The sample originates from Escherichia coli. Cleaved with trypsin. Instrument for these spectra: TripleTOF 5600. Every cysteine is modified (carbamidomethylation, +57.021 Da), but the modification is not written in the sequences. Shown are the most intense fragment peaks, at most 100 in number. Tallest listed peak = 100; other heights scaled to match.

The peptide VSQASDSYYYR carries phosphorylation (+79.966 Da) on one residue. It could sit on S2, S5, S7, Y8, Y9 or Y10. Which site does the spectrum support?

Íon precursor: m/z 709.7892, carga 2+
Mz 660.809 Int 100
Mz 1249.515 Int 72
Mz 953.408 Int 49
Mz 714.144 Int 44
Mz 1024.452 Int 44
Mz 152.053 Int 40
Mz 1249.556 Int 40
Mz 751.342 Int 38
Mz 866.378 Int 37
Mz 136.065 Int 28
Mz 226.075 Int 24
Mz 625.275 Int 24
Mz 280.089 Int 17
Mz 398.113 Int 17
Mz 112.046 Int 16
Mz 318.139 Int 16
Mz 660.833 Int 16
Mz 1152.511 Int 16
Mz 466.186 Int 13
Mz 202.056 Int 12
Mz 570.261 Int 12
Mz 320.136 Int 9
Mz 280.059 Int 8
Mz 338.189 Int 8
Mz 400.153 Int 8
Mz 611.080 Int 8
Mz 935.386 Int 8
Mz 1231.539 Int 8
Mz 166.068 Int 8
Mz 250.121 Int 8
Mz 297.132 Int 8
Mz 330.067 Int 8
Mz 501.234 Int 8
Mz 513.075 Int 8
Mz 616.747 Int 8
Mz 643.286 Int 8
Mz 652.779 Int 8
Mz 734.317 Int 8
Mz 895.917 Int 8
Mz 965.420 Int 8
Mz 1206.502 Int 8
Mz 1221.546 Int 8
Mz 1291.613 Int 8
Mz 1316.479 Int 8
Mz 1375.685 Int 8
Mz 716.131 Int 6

The evidence from y7 at 953.408, y8 at 1024.452 and y9 at 1152.511 fits S2 and not S5. y5 at 751.342, y7 at 953.408 and y8 at 1024.452 will fit S2 but will not fit S7. Agreement with y5 at 751.342, y7 at 953.408 and y8 at 1024.452 is found for S2 but not for Y8. The modification resides on S2; written in full, VS(+79.97)QASDSYYYR.

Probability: 99%
Explained peaks:
  338.189 y2
  751.342 y5
  866.378 y6
  953.408 y7
  1024.452 y8
  1152.511 y9
  734.317 y5-NH3
  935.386 y7-H2O
  1221.546 y10-H3PO4
  570.261 b6-H3PO4
  660.809 precursor-H3PO4^2+